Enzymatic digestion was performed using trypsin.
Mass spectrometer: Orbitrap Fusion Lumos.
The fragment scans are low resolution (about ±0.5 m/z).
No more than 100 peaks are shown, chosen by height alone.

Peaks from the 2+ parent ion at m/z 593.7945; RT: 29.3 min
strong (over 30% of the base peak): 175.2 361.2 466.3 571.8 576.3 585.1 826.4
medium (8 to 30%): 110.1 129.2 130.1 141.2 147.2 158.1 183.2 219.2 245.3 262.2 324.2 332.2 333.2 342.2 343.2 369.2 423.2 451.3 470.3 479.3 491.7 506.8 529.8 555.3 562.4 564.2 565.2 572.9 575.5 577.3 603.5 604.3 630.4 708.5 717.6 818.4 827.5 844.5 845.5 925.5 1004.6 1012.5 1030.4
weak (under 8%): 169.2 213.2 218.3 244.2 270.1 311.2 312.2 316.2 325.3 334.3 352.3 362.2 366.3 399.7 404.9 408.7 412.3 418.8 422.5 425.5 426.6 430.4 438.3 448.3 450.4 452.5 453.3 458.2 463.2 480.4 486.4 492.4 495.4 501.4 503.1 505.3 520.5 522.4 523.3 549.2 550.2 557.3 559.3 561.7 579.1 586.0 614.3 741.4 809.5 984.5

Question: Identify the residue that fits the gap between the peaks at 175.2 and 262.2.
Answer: Subtraction gives 87.0, which matches the residue mass of serine (S) (87.0).

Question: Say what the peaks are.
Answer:
ion	m/z
y1	175.2
b1	183.2
y2-H2O	244.2
y2	262.2
y3-H2O	343.2
b3-NH3	352.3
y3	361.2
y3 isotope	362.2
b3	369.2
y4-H2O	458.2
b4	470.3
b10^2	506.8
b5	557.3
precursor-H2O^2	585.1
b6	614.3
y6	630.4
b8-NH3	809.5
y8	818.4
b8	826.4
b8 isotope	827.5
b9	925.5
a10	984.5
y10	1004.6
b10	1012.5

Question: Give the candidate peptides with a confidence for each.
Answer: [+26.0157]-RGETSGPDVSR, 85%; else anything else, 15%

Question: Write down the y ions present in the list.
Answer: y1, y2, y3, y6, y8 and y10.

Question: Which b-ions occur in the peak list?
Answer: b1, b3, b4, b5, b6, b8, b9 and b10.

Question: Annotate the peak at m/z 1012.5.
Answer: The identity of the m/z 1012.5 peak is b10: the first 10 residues (RGETSGPDVS), charge 1+.

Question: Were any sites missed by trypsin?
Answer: Yes, 1; the enzyme did not cut after R1.